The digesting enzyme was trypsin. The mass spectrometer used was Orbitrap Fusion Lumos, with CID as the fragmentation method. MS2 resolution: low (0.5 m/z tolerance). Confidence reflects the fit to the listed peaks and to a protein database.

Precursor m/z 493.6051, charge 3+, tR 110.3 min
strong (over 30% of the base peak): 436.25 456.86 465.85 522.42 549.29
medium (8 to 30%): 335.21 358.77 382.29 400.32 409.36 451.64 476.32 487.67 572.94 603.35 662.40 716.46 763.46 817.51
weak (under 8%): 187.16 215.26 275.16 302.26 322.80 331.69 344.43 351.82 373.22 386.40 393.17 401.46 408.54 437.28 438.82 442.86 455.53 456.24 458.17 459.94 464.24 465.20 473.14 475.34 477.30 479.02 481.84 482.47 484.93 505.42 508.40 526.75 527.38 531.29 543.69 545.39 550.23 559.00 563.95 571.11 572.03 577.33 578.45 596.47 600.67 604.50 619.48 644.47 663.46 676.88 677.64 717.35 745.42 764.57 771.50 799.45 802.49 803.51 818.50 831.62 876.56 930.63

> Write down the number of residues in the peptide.
The peptide is 10 residues long.

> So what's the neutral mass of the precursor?
Take the m/z, subtract 1.00728, multiply what remains by 3, and you get 1477.793 Da.

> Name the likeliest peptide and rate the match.
[+229.1629]-NMQITILTC[+57.0215]R, 99%

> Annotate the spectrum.
* 335.21 = y2
* 436.25 = y3
* 549.29 = y4
* 275.16 = y4++
* 662.40 = y5
* 331.69 = y5++
* 763.46 = y6
* 382.29 = y6++
* 438.82 = y7++
* 603.35 = b3
* 716.46 = b4
* 358.77 = b4++
* 817.51 = b5
* 409.36 = b5++
* 930.63 = b6
* 465.85 = b6++
* 522.42 = b7++
* 572.94 = b8++
* 531.29 = y4-H2O
* 322.80 = y5-H2O++
* 373.22 = y6-H2O++
* 799.45 = b5-H2O
* 400.32 = b5-H2O++
* 456.86 = b6-H2O++
* 487.67 = precursor-H2O+++
* 437.28 = y3 isotope
* 550.23 = y4 isotope
* 604.50 = b3 isotope
* 663.46 = y5 isotope
* 717.35 = b4 isotope
* 764.57 = y6 isotope
* 818.50 = b5 isotope

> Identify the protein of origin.
Proteasome assembly chaperone 1 (PSMG1, O95456), residues 161 to 170.

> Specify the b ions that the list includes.
b3, b4, b5, b6, b7 and b8.

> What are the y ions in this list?
y2, y3, y4, y5, y6 and y7.

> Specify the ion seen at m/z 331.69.
mz=331.69; ion=y5++; description=the last 5 residues (ILTCR), charge 2+